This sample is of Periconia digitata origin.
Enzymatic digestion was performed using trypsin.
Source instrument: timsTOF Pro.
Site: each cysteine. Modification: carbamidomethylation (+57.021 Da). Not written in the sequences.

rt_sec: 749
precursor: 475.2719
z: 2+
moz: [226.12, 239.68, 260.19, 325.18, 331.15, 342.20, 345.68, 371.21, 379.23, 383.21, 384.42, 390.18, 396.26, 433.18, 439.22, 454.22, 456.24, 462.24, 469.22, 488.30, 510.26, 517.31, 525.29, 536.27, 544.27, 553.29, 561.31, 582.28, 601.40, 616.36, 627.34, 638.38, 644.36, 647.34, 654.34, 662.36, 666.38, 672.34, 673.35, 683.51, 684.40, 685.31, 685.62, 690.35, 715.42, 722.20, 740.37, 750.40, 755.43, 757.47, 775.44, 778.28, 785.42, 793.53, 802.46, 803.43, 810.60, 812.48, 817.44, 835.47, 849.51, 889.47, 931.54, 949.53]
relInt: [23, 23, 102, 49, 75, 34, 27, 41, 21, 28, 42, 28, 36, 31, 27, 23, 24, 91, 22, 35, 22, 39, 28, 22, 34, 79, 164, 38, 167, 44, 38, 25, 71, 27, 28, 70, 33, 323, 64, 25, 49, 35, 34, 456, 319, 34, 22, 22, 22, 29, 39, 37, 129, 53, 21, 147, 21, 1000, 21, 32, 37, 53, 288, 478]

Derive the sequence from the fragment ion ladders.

Precursor at m/z 475.2719 and 2+, hence neutral mass 948.529 Da.

y series, C-terminal residue first, counted from water plus a proton (19.018):
y2 260.19: +241.17 = tentatively K + L/I, order unknown
y4 488.30: +228.11 = tentatively D + L/I, or E + V, or M + P, order unknown
y5 601.40: +113.10 = L/I
y6 715.42: +114.02 = N
y7 812.48: +97.06 = P
What is left from the last y ion to MH+: 137.06 = H

b ions: N-terminus first, starting mass one proton (1.007):
b(n) 462.24: +461.23 = unidentified residues
b(n) 561.31: +99.07 = V
b(n) 690.35: +129.04 = E
b(n) 803.43: +113.08 = L/I
Step from the last b ion to MH+ less water: 128.10 = K

The spectrum is assigned to HPNIVELK, calculated mass 948.539 Da. The mass differences alone cannot distinguish L from I.

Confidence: 99%
Peak annotations:
y2+: 260.19
b3-H2O+: 331.15
internal-IVE: 342.20
b6++: 345.68
internal-NIVE: 456.24
b4+: 462.24
y4+: 488.30
b5-NH3+: 544.27
internal-PNIVE: 553.29
b5+: 561.31
y5+: 601.40
b6-H2O+: 672.34
b6+: 690.35
y6+: 715.42
a7+: 775.44
b7-H2O+: 785.42
b7+: 803.43
y7+: 812.48